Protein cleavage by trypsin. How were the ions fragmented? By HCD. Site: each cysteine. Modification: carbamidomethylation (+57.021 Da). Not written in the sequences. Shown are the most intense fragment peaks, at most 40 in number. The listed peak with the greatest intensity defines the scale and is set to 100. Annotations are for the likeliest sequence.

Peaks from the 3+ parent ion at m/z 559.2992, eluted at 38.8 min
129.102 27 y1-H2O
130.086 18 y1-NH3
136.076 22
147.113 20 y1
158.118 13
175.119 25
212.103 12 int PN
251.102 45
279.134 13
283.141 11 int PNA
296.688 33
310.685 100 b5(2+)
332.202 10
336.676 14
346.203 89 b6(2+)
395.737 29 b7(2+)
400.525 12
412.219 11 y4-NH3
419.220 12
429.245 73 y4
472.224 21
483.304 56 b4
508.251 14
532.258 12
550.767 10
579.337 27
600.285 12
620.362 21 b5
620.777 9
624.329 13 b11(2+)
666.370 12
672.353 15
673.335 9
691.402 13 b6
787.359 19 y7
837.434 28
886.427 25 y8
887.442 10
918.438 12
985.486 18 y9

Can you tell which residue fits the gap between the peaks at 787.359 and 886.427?
The observed gap, 99.068, agrees with the residue mass of valine (V), 99.068.

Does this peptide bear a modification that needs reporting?
No, none.

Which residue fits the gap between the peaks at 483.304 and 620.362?
Subtraction gives 137.058, which matches the residue mass of histidine (H) (137.059).

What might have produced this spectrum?
RIVNHAVVNEDPNAK
ID confidence: secure

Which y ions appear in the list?
y1, y4, y7, y8 and y9.

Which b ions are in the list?
b4, b5, b6, b7 and b11.